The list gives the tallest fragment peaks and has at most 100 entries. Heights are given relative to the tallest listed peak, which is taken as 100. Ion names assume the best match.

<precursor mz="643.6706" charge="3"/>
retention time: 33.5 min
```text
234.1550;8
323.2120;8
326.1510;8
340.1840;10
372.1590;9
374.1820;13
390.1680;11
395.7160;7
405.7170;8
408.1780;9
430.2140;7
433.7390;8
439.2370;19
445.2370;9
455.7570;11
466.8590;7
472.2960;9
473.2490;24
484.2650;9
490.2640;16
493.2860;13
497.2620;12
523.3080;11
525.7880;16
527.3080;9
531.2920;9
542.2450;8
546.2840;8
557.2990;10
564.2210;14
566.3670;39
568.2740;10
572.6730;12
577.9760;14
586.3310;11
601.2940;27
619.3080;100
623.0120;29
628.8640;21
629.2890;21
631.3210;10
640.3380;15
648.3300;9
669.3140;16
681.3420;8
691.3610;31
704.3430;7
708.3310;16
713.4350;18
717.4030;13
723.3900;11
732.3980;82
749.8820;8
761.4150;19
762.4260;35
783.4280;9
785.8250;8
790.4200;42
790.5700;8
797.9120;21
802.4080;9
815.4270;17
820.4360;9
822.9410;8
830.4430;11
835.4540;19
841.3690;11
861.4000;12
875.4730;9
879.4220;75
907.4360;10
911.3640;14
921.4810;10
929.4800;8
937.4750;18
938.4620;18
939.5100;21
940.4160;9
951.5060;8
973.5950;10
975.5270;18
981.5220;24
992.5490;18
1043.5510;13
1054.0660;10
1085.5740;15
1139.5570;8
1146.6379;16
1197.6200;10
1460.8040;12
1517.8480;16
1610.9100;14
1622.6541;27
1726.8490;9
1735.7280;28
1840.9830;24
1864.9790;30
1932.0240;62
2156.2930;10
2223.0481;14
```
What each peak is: 490.26 = y4; 619.31 = y5; 732.40 = y6; 879.42 = y7; 1139.56 = y9; 691.36 = b5; 790.42 = b6; 395.72 = b6²⁺; 937.48 = b7; 525.79 = b8²⁺; 1197.62 = b9; 601.29 = y5-H2O; 815.43 = y7-CH4SO; 861.40 = y7-H2O; 430.21 = b3-NH3; 762.43 = a6; 372.16 = M(+15.99)IE-H2O internal; 390.17 = M(+15.99)IE internal
Top candidate: FNK(+57.02)PFVFLM(+15.99)IEQNTK
Conf.: long shot, 35%
Other contenders: (+57.02)-FNKPFVFLM(+15.99)IEQNTK - long shot, 30%
These differ only in where the modification sits.
Measured neutral mass: 1927.990 Da

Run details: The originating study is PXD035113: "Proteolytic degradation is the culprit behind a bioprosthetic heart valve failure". Organism of origin: Homo sapiens. The proteins had been digested by trypsin. The data come from maXis.